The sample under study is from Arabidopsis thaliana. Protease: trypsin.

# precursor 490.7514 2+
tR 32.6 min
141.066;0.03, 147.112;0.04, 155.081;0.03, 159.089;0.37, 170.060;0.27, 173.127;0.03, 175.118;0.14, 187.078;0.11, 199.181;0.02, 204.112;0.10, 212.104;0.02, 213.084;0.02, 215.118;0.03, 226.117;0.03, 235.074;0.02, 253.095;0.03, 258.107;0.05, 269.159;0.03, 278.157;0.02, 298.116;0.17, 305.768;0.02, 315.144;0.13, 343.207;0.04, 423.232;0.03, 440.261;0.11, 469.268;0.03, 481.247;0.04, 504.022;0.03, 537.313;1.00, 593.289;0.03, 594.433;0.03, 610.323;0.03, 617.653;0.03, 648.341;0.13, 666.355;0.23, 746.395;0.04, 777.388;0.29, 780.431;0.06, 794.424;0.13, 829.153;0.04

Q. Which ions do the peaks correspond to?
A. y1 175.12 | y3 343.21 | y4 440.26 | y5 537.31 | y5^2+ 269.16 | y6 666.36 | b2 315.14 | y4-NH3 423.23 | y6-H2O 648.34 | y7-NH3 777.39 | b2-NH3 298.12 | int QE 258.11 | imm W 159.09

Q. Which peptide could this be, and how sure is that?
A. WQEPPPAR
Confidence: secure, 99%
Could also be: none

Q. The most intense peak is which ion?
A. The identity of the m/z 537.313 peak is y5: the last 5 residues (PPPAR), charge 1+.

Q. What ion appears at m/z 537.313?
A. The ion y5 gives the peak at m/z 537.313; it corresponds to the last 5 residues (PPPAR), charge 1+.